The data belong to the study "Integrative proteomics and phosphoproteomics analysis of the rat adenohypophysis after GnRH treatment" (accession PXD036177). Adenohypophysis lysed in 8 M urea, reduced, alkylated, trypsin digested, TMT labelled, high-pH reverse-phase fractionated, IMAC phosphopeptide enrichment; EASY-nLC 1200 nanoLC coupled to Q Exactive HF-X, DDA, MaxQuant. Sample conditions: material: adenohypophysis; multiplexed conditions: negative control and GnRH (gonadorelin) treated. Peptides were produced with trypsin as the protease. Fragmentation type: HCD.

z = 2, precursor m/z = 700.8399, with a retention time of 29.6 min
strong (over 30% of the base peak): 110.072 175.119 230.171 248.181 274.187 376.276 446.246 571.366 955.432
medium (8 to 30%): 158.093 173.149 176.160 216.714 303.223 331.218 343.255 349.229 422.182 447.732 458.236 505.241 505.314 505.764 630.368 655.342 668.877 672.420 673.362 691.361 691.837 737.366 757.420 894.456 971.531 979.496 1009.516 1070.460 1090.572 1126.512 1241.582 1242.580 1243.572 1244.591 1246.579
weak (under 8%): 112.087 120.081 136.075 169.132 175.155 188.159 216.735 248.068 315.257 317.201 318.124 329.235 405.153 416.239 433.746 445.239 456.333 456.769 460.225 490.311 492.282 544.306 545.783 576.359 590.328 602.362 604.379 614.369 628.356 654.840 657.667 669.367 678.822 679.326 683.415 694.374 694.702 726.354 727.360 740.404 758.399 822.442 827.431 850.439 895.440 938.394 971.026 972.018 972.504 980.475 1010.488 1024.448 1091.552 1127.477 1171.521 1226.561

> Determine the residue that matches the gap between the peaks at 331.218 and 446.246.
The match is aspartate (D): gap 115.028, residue mass 115.027.

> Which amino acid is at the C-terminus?
Arginine, written R.

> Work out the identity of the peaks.
175.119: y(1)
955.432: y(8)
1070.460: y(9)
331.218: b(1)
446.246: b(2)
737.366: b(5)
1226.561: b(9)
158.093: y(1)-NH3
318.124: y(2)-NH3
938.394: y(8)-NH3
303.223: a(1)
691.837: prec-H2O++
112.087: immonium R-NH3
120.081: immonium F
230.171: intact tag

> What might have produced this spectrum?
[TMT6plex]-TDGFSLDTC[Carbamidomethyl]R
Confidence: confident, 99%

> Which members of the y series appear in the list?
y1, y8 and y9.